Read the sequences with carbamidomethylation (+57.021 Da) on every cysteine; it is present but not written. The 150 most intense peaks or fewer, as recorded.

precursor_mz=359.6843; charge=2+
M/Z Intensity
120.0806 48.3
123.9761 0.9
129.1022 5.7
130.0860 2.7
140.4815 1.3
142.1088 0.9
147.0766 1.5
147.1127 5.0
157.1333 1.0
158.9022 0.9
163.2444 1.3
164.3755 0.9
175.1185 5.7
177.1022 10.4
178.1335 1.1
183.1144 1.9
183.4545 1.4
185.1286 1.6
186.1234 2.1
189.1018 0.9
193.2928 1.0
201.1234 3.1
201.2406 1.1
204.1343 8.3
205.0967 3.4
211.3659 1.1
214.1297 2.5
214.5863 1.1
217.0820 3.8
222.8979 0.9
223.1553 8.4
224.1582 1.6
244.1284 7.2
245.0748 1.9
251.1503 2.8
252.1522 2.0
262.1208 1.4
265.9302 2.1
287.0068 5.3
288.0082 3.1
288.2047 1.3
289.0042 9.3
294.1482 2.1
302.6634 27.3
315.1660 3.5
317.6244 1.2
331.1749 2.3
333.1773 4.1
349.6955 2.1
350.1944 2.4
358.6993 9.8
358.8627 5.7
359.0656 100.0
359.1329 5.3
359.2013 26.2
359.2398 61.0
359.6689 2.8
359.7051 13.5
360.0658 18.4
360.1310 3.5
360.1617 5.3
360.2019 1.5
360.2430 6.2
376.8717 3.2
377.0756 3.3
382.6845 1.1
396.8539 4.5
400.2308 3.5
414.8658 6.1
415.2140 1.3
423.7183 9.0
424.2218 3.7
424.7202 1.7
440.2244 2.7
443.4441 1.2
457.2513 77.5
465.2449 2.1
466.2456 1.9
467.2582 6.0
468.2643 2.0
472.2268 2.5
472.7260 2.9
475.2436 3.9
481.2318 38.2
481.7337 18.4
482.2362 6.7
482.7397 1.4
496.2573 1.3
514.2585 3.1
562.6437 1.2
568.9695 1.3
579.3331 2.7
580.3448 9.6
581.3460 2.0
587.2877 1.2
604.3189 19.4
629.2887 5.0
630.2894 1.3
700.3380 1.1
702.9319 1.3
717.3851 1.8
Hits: {"GGFGRPQ": "99%"}
Modified residues: none; Precursor mass error: -2.5 ppm; Share of listed intensity explained: 29%; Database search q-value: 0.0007; Protein's organism: Schizosaccharomyces pombe
Peak labels:
ion	m/z
imm. F	120.08
y1	147.08
int GF-CO	177.10
int GF	205.10
int GR	214.13
y2	244.13
b3	262.12
y5-NH3++	294.15
y5++	302.66
y6++	331.17
y3	400.23
y4-NH3	440.22
y4	457.25
b5	475.24
y5-NH3	587.29
y5	604.32

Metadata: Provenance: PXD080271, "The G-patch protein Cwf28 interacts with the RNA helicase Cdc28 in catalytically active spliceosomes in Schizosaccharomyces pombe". Biological source: Schizosaccharomyces pombe. The sample: strain: h- cwf28-TAP::KanMX4; genotype: Cwf28 C-terminally TAP-tagged; material: tandem affinity purification eluate from cells; treatment: bait: Cwf28-TAP; medium: YE + 5S, 32 °C; extract: tandem affinity purification, tryptic digest. Peptides were generated by digestion with trypsin. Mass spectrometer LTQ Orbitrap Elite, fragmentation HCD.